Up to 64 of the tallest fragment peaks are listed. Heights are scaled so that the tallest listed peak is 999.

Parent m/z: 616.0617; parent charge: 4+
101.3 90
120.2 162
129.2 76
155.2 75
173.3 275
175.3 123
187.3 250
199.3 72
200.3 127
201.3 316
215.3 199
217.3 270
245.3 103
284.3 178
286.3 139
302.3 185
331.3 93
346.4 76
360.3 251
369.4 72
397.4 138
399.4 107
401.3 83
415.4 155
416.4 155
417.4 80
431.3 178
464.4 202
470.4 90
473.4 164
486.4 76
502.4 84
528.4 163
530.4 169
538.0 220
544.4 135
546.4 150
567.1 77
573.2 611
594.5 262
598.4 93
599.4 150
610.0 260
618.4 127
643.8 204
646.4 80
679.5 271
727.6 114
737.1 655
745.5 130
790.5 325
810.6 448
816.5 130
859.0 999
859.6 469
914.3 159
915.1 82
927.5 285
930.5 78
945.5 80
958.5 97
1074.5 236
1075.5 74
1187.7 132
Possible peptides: {"AETLMAQPFDAVIFHGDSDKLR": "near certain, 99%"}
PTMs: none | Calculated mass: 2460.2107 Da | Error: +2.8 ppm | Explained intensity: 56%
Ions assigned:
mz,ion
120.2,immonium F
175.3,y1
201.3,b2
302.3,b3
397.4,b4-18
415.4,b4
464.4,y8^2
528.4,b5-18
538.0,y9^2
546.4,b5
573.2,y15^3
594.5,y10^2
599.4,b6-18
618.4,y5
643.8,y11^2
679.5,y12^2
737.1,y13^2
745.5,b7
790.5,y7
810.6,y14^2
859.0,y15^2
927.5,y8
958.5,y17^2
1074.5,y9
1075.5,y9 M+1
1187.7,y10

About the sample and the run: Taxonomy: Salmonella phage SPN3US. Sample details: material: cells; medium: M9CA medium with glucose. Protease for the digest: trypsin. MS used: Orbitrap Fusion Lumos. MS2 resolution: low (0.5 m/z tolerance).